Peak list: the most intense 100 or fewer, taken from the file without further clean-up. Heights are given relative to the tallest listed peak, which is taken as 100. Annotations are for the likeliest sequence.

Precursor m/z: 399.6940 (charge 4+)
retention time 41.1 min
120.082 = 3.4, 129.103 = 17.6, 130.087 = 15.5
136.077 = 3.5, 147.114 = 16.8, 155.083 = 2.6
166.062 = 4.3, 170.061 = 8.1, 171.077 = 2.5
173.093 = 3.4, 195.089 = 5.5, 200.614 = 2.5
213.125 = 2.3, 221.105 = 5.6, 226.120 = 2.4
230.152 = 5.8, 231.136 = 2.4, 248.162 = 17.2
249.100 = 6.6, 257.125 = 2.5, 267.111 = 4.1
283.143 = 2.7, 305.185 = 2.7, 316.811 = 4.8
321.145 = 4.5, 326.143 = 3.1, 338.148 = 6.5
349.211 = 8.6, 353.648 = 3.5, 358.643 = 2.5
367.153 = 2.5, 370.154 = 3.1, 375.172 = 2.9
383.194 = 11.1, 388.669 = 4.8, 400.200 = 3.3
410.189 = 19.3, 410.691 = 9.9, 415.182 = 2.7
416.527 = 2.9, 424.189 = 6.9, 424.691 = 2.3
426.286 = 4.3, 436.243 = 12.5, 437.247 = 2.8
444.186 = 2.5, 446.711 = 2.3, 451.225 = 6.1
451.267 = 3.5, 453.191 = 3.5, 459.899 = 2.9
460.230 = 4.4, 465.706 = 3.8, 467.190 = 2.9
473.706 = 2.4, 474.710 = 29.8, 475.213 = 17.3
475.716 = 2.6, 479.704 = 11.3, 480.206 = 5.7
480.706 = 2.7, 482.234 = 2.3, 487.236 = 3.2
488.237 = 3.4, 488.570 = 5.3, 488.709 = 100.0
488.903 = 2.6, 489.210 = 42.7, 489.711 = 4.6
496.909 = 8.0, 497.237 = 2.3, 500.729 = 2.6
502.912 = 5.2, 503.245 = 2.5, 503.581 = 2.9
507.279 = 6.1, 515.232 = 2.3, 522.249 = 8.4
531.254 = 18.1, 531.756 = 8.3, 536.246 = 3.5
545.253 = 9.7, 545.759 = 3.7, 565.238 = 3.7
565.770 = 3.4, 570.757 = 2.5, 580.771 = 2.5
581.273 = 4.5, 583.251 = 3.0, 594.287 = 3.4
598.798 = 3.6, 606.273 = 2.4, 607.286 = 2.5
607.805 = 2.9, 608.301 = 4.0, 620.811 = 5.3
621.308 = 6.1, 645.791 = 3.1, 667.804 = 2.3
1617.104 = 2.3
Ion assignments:
- 129.103: y1-H2O
- 130.087: y1-NH3
- 147.114: y1
- 173.093: a2
- 230.152: y2-H2O
- 231.136: y2-NH3
- 248.162: y2
- 249.100: int EH-H2O
- 267.111: int EH
- 338.148: b3
- 349.211: y3
- 436.243: y4
- 437.247: y4 M+1
- 479.704: b9-H2O++
- 480.206: b9-H2O++ M+1
- 480.706: b9-H2O++ M+2
- 488.709: b9++
- 489.210: b9++ M+1
- 489.711: b9++ M+2
- 507.279: y5
- 536.246: b10-H2O++
- 545.253: b10++
- 545.759: b10++ M+1
- 565.238: b6-H2O
- 580.771: b11++
- 583.251: b6
- 620.811: y12-H2O++
- 621.308: y12-NH3++
Peptide: AEHASSLLELASTTK + a calcium ion in place of two protons (+37.947 Da) (site open)
Chance of being right: 0.90
Precursor neutral mass: 1594.747 Da

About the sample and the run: Proteins were digested with trypsin. MS instrument: Orbitrap Exploris 480 | fragmentation: HCD.